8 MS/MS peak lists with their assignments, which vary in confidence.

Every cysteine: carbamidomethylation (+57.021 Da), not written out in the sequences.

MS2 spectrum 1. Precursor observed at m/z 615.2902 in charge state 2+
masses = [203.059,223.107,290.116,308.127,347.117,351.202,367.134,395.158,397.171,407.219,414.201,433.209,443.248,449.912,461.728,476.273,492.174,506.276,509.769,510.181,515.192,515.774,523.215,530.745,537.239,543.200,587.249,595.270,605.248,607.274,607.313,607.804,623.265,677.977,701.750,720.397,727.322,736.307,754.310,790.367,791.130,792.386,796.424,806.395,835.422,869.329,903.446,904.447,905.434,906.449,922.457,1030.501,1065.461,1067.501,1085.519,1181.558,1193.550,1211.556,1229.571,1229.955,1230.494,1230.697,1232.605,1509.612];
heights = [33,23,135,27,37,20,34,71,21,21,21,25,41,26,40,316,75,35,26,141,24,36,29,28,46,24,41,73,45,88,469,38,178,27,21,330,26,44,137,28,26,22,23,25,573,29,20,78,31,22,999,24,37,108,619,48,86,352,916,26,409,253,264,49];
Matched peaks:
m/z 476.273: y3 +DK[hydroxyisobutyryl]K
m/z 607.313: y4 +M
m/z 720.397: y5 +L
m/z 835.422: y6 +D
m/z 922.457: y7 +S
m/z 461.728: y7++
m/z 1085.519: y8 +Y
m/z 308.127: b3 +GSY
m/z 395.158: b4 +S
m/z 510.181: b5 +D
m/z 623.265: b6 +L
m/z 754.310: b7 +M
m/z 869.329: b8 +D
m/z 904.447: y7-H2O
m/z 905.434: y7-NH3
m/z 1067.501: y8-H2O
m/z 290.116: b3-H2O
m/z 492.174: b5-H2O
m/z 605.248: b6-H2O
m/z 736.307: b7-H2O
m/z 1065.461: b9-H2O
m/z 595.270: a6
m/z 1229.571: precursor
Assignment: GSYSDLMDK[hydroxyisobutyryl]K
Confidence in the match: 90%
Formula: C52H84N12O20S; Monoisotopic mass: 1228.5646 Da; Error: +1.1 ppm; Neutral mass: 1228.566 Da

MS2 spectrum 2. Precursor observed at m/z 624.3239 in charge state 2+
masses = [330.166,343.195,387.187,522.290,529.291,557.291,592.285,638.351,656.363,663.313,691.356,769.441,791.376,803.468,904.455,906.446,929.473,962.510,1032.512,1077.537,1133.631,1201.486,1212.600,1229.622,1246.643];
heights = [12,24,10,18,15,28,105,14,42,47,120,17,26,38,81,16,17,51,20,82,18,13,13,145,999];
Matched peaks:
m/z 592.285: y5
m/z 691.356: y6 +V
m/z 962.510: y8 +GK[hydroxyisobutyryl]
m/z 1077.537: y9 +D
m/z 557.291: b5
m/z 656.363: b6 +V
m/z 769.441: b7 +I
m/z 929.473: b8 +C
m/z 638.351: b6-H2O
m/z 387.187: internal-DGK[hydroxyisobutyryl]
Assignment: GLDGK[hydroxyisobutyryl]VICGSR
Confidence in the match: 85%
Formula: C51H90N16O18S; Monoisotopic mass: 1246.6340 Da; Error: -0.6 ppm; Organism: Mus musculus; Neutral mass: 1246.633 Da

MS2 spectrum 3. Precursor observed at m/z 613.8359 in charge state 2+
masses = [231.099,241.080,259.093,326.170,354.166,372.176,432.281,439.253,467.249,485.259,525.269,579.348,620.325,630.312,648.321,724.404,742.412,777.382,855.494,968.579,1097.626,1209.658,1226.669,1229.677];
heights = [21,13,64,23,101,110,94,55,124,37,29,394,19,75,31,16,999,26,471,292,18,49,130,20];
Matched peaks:
m/z 432.281: y3 +K[hydroxyisobutyryl]AK
m/z 579.348: y4 +F
m/z 742.412: y5 +Y
m/z 855.494: y6 +L
m/z 968.579: y7 +L
m/z 1097.626: y8 +E
m/z 259.093: b2 +EE
m/z 372.176: b3 +L
m/z 485.259: b4 +L
m/z 648.321: b5 +Y
m/z 241.080: b2-H2O
m/z 354.166: b3-H2O
m/z 467.249: b4-H2O
m/z 630.312: b5-H2O
m/z 777.382: b6-H2O
m/z 231.099: a2
m/z 620.325: a5
m/z 1226.669: precursor
m/z 525.269: internal-YFK[hydroxyisobutyryl]
Assignment: EELLYFK[hydroxyisobutyryl]AK
Confidence in the match: 90%
Formula: C59H91N11O17; Monoisotopic mass: 1225.6594 Da; Error: -1.8 ppm; Organism: Mus musculus; Neutral mass: 1225.657 Da

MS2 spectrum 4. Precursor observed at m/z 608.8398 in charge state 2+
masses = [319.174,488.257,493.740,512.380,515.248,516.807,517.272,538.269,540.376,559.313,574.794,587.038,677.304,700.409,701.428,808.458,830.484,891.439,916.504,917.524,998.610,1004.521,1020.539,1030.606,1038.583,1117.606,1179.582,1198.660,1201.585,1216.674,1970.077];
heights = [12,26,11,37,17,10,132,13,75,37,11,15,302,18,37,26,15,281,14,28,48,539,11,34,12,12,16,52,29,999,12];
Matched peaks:
m/z 319.174: y3 +SGR
m/z 517.272: y5 +PT
m/z 677.304: y6 +C
m/z 891.439: y7 +K[hydroxyisobutyryl]
m/z 1004.521: y8 +I
m/z 1117.606: y9 +I
m/z 559.313: y9++
m/z 540.376: b4
m/z 700.409: b5 +C
m/z 512.380: a4
m/z 1216.674: precursor
m/z 488.257: internal-IK[hydroxyisobutyryl]C
Assignment: VIIK[hydroxyisobutyryl]CPTSGR
Confidence in the match: 90%
Formula: C52H93N15O16S; Monoisotopic mass: 1215.6645 Da; Error: +0.4 ppm; Neutral mass: 1215.665 Da

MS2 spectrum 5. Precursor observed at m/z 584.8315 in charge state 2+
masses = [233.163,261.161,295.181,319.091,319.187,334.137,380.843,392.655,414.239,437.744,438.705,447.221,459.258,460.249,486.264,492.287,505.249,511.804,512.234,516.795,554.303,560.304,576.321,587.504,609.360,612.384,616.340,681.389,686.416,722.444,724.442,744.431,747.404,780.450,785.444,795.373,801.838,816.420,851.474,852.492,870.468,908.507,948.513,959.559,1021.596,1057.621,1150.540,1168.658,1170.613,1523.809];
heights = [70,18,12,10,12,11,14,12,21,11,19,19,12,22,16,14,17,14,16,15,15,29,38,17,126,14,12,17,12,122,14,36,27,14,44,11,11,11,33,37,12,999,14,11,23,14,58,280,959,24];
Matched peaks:
m/z 609.360: y4
m/z 722.444: y5 +L
m/z 851.474: y6 +E
m/z 908.507: y7 +G
m/z 1021.596: y8 +I
m/z 261.161: b2 +FI
m/z 447.221: b4 +GE
m/z 560.304: b5 +L
m/z 233.163: a2
m/z 576.321: precursor-NH3++
m/z 1168.658: precursor
Assignment: FIGELTK[hydroxyisobutyryl]FK
Confidence in the match: 60%
Other possibilities: FIGELTKFK[hydroxyisobutyryl] (30%)
Organism: Mus musculus; Neutral mass: 1167.648 Da

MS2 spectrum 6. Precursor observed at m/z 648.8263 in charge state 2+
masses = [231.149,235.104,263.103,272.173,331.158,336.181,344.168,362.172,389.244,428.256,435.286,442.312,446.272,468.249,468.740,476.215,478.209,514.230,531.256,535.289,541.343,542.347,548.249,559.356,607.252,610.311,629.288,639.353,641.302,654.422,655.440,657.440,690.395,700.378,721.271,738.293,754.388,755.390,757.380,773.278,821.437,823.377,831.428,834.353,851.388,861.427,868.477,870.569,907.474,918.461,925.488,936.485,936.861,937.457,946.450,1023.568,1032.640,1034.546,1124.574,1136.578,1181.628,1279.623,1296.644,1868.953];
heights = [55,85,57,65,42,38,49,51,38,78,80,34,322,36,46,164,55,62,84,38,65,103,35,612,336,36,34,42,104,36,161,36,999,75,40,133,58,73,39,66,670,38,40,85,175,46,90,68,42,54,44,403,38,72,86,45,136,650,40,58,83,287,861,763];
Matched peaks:
m/z 446.272: y3 +GK[hydroxyisobutyryl]R
m/z 559.356: y4 +L
m/z 690.395: y5 +M
m/z 821.437: y6 +M
m/z 468.249: y7++ +N
m/z 1034.546: y8 +V
m/z 1181.628: y9 +F
m/z 263.103: b2 +DF
m/z 362.172: b3 +V
m/z 476.215: b4 +N
m/z 607.252: b5 +M
m/z 738.293: b6 +M
m/z 851.388: b7 +L
m/z 541.343: y4-H2O
m/z 918.461: y7-NH3
m/z 721.271: b6-NH3
m/z 834.353: b7-NH3
m/z 235.104: a2
m/z 1296.644: precursor
Assignment: DFVNMMLGK[hydroxyisobutyryl]R
Confidence in the match: 90%
Formula: C56H93N15O16S2; Monoisotopic mass: 1295.6366 Da; Error: +1.1 ppm; Organism: Mus musculus; Neutral mass: 1295.638 Da

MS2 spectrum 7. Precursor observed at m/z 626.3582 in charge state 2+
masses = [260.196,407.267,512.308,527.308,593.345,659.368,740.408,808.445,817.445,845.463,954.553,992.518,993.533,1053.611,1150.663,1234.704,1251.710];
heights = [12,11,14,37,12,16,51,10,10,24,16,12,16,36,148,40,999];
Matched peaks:
m/z 260.196: y2 +LK
m/z 407.267: y3 +F
m/z 593.345: y4 +W
m/z 740.408: y5 +F
m/z 954.553: y6 +K[hydroxyisobutyryl]
m/z 1053.611: y7 +V
m/z 527.308: y7++
m/z 1150.663: y8 +P
m/z 512.308: b4
m/z 659.368: b5 +F
m/z 845.463: b6 +W
m/z 992.518: b7 +F
m/z 1251.710: precursor
Assignment: TPVK[hydroxyisobutyryl]FWFLK
Confidence in the match: 90%
Formula: C65H94N12O13; Monoisotopic mass: 1250.7063 Da; Error: -3.6 ppm; Neutral mass: 1250.702 Da

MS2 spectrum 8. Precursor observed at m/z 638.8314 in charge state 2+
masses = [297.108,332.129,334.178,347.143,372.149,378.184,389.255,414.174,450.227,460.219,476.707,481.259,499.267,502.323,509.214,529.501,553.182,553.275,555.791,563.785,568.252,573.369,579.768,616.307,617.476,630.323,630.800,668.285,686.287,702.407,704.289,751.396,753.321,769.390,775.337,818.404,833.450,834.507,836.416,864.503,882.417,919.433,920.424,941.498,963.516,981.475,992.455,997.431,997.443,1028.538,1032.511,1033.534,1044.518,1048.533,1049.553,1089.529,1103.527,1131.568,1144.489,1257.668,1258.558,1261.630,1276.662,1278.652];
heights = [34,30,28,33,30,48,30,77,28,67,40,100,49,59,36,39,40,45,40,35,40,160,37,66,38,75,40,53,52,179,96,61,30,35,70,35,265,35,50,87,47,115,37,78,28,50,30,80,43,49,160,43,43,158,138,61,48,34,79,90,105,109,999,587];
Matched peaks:
m/z 389.255: y2 +K[hydroxyisobutyryl]R
m/z 573.369: y4 +AL
m/z 702.407: y5 +E
m/z 833.450: y6 +M
m/z 481.259: y7++ +Q
m/z 1048.533: y8 +S
m/z 704.289: b6
m/z 775.337: b7 +A
m/z 686.287: b6-H2O
m/z 630.323: precursor-NH3++
m/z 460.219: internal-LSQM
Assignment: DLSQMEALK[hydroxyisobutyryl]R
Confidence in the match: 90%
Formula: C53H93N15O19S; Monoisotopic mass: 1275.6493 Da; Error: -0.8 ppm; Organism: Mus musculus; Neutral mass: 1275.648 Da

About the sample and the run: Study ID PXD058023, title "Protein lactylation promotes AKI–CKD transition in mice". Sample source (organism): Mus musculus. Digested with trypsin. Instrument: timsTOF Pro. These are deconvoluted peaks, so an ion of higher charge, the precursor included, can appear at its 1+ m/z.